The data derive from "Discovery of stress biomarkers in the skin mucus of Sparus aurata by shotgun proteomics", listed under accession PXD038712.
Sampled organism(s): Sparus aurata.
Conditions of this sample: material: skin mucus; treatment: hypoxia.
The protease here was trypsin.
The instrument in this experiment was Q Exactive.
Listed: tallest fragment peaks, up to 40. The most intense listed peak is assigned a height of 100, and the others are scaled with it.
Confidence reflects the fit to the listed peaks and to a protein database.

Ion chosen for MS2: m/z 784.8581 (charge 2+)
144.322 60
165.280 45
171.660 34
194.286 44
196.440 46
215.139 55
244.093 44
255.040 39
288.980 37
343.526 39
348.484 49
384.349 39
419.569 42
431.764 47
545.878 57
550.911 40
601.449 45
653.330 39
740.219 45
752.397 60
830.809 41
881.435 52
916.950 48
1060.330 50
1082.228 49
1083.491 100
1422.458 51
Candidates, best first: {"EINESDEVEVYSR": 0.90}
Modifications: none
Elemental formula: C65H101N17O28
Monoisotopic mass: 1567.7002 Da
Intensity explained: 24%
Bond coverage: 4 of 12
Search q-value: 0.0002
From protein: Fragile X messenger ribonucleoprotein 1 (FMR1, A0A671Y8S7)
Protein positions: 58-70
Organism: Sparus aurata
Residues whose order the peaks leave open: E1-E4, S5-D6, E9-R13
Fragment annotation:
y5: 653.330
y6: 752.397
y7: 881.435
y9: 1083.491
a2: 215.139